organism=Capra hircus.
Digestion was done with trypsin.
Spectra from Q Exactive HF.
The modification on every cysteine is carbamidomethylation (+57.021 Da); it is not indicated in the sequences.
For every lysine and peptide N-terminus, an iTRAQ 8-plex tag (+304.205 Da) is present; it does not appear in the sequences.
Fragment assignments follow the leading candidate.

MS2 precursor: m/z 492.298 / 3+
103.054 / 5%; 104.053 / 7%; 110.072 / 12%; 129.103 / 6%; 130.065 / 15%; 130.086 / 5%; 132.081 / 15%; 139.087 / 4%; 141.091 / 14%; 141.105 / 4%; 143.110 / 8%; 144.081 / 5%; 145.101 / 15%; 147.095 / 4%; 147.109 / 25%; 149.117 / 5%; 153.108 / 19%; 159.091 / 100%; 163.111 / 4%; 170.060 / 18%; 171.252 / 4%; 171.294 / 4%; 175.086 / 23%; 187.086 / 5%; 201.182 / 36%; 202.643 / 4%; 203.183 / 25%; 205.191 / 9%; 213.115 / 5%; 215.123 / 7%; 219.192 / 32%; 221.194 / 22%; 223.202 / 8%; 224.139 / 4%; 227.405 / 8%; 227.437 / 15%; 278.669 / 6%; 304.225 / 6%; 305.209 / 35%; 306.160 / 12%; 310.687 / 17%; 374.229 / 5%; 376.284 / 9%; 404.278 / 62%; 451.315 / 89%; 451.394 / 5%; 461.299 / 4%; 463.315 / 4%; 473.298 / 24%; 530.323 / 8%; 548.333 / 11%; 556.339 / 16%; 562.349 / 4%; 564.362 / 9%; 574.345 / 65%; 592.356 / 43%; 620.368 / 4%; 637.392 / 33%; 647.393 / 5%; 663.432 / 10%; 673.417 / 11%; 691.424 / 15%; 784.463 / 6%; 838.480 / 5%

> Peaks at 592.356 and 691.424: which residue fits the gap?
Delta = 99.068; match: valine (V) (residue mass 99.068).

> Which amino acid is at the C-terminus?
Lysine, K.

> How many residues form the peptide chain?
Residue count: 7.

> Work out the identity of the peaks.
y1 = 451.32; y2 = 637.39; y3 = 784.46; b1 = 404.28; b3 = 592.36; b4 = 691.42; y2-NH3 = 620.37; y2-NH3(2+) = 310.69; b2-H2O = 473.30; b3-H2O = 574.35; b4-H2O = 673.42; a1 = 376.28; a2 = 463.32; a3 = 564.36; a4 = 663.43; imm(W) = 159.09; whole tag = 305.21

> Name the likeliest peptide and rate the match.
VSTVFWK
ID confidence: probable, 95%
Runners-up: n/a